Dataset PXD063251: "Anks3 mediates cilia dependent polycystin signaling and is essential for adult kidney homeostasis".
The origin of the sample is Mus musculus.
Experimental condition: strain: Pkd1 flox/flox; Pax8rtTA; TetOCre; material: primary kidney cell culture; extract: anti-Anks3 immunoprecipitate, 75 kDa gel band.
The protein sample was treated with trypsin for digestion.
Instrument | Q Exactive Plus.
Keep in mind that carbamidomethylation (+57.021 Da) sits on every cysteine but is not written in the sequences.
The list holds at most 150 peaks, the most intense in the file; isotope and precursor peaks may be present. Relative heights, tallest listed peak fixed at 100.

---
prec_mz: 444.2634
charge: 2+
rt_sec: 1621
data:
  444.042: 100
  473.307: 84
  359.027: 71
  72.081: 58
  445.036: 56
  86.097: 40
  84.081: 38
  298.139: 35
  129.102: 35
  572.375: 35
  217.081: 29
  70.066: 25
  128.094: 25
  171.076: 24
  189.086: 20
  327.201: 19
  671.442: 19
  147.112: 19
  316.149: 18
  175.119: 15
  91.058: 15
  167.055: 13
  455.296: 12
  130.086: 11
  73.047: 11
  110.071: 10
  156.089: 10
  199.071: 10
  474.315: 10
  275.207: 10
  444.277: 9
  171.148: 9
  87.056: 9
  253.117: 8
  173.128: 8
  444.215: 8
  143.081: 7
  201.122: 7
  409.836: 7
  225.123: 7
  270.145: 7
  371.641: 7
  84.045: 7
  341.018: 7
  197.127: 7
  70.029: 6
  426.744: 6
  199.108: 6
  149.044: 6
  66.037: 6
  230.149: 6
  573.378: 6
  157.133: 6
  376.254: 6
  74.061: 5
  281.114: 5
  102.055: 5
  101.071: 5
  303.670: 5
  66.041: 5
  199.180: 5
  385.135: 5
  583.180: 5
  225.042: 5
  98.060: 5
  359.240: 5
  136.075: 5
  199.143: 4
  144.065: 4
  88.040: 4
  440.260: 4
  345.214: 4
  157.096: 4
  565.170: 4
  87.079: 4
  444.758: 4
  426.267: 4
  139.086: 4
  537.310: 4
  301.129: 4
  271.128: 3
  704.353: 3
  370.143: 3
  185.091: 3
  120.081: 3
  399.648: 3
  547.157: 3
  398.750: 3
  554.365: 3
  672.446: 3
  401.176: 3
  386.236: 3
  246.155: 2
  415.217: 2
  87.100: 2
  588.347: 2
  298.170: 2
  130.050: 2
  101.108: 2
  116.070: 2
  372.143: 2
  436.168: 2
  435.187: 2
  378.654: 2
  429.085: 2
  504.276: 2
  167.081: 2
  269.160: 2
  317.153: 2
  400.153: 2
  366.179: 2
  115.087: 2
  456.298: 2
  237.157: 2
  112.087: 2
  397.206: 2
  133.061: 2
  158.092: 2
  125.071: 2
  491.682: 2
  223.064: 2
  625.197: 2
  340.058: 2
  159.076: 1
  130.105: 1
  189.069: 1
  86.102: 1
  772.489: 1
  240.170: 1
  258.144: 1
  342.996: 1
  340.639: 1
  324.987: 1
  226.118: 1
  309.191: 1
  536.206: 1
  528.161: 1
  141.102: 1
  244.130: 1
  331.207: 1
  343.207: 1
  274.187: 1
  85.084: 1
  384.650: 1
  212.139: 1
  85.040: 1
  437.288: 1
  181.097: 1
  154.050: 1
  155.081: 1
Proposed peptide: N(+0.98)TVVPTKK (0.98)
Mods: deamidation on N1 | Chemical formula: C39H70N10O13 | Precursor mass error: -0.2 ppm | Intensity explained: 40% | Cleavages seen: 7 of 7 | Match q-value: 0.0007 | Taxon: Mus musculus | Residues the ladder does not order: none
Peak labels: y4 = 473.307, immonium V = 72.081, immonium K-NH3 = 84.081, b3-H2O = 298.139, y1-H2O = 129.102, y5 = 572.375, b2 = 217.081, immonium P = 70.066, a2 = 189.086, PTK internal = 327.201, y6 = 671.442, y1 = 147.112, b3 = 316.149, y4-H2O = 455.296, y1-NH3 = 130.086, b2-H2O = 199.071, y2 = 275.207, y5 isotope = 573.378, y3 = 376.254, immonium T = 74.061, a1 = 88.040, VPTK internal = 426.267, y5-H2O = 554.365, y6 isotope = 672.446, b4 = 415.217, immonium K = 101.108, b3 isotope = 317.153, y4-H2O isotope = 456.298, y4(2+) = 237.157, b4-H2O = 397.206, y1-H2O isotope = 130.105, y7 = 772.489, PTK-H2O internal = 309.191, immonium K-NH3 isotope = 85.084